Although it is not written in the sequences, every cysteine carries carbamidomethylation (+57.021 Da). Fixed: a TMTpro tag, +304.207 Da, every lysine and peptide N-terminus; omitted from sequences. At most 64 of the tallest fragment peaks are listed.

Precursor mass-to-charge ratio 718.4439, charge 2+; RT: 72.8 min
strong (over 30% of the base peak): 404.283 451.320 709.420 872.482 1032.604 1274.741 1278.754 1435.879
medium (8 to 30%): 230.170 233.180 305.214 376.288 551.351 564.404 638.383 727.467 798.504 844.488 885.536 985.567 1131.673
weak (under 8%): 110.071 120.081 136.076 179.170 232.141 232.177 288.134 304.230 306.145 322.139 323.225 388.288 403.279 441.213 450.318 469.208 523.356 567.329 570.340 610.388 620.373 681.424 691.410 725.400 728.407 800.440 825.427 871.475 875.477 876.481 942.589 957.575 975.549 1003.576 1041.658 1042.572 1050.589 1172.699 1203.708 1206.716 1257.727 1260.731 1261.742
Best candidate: VFSAYIK (prob. 0.99)
PTMs: only the fixed ones | Calculated monoisotopic mass: 1434.8732 Da | Precursor mass error: +0.0 ppm | Order taken from the database: none
Fragment assignments: 120.081 -> immonium F; 136.076 -> immonium Y; 288.134 -> FSA-H2O internal; 305.214 -> intact tag; 306.145 -> FSA internal; 322.139 -> SAY internal; 376.288 -> a1; 404.283 -> b1; 451.320 -> y1; 469.208 -> FSAY internal; 523.356 -> a2; 551.351 -> b2; 564.404 -> y2; 610.388 -> a3; 620.373 -> b3-H2O; 638.383 -> b3; 681.424 -> a4; 691.410 -> b4-H2O; 709.420 -> b4; 727.467 -> y3; 798.504 -> y4; 844.488 -> a5; 872.482 -> b5; 885.536 -> y5; 957.575 -> a6; 985.567 -> b6; 1032.604 -> y6; 1435.879 -> prec

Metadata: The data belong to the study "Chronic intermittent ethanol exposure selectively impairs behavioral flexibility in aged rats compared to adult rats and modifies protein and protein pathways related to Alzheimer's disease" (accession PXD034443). The sample comes from Rattus norvegicus. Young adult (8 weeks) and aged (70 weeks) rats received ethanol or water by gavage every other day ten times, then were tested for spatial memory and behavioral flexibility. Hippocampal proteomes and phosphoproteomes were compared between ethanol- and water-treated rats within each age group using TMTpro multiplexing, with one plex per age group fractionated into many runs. The sample: material: hippocampus; time: aged (70 weeks old at start); tmt mix: ethanol gavage and water gavage rats; fraction: 22. Digestion protease: trypsin. What were the spectra measured on? Q Exactive HF.